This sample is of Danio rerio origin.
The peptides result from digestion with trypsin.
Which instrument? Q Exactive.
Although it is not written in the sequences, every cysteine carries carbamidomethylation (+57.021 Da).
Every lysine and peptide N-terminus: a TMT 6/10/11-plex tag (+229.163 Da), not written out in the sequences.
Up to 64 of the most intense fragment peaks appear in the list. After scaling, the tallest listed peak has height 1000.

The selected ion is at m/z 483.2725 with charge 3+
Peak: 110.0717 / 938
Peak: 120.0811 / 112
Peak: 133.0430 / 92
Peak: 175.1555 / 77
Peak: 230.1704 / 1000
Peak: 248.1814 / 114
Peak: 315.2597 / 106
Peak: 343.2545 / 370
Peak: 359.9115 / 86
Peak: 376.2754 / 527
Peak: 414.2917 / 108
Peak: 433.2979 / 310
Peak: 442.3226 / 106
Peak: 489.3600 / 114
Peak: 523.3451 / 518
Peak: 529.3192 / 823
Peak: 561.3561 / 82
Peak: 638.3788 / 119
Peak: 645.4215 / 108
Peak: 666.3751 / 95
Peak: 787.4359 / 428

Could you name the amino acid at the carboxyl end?
That is lysine (K).

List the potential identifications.
#1 IADHCVFK: 99%

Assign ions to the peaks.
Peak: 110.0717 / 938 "Imm-H"
Peak: 120.0811 / 112 "Imm-F"
Peak: 133.0430 / 92 "Imm-C(cam)"
Peak: 175.1555 / 77 "n/a"
Peak: 230.1704 / 1000 "tag ion"
Peak: 248.1814 / 114 "n/a"
Peak: 315.2597 / 106 "a1"
Peak: 343.2545 / 370 "b1"
Peak: 359.9115 / 86 "n/a"
Peak: 376.2754 / 527 "y1"
Peak: 414.2917 / 108 "b2"
Peak: 433.2979 / 310 "n/a"
Peak: 442.3226 / 106 "n/a"
Peak: 489.3600 / 114 "n/a"
Peak: 523.3451 / 518 "y2"
Peak: 529.3192 / 823 "b3"
Peak: 561.3561 / 82 "n/a"
Peak: 638.3788 / 119 "a4"
Peak: 645.4215 / 108 "n/a"
Peak: 666.3751 / 95 "b4"
Peak: 787.4359 / 428 "n/a"

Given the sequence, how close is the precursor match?
The theoretical m/z is 483.2759, which gives an error of -7.1 ppm.

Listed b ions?
b1, b2, b3 and b4.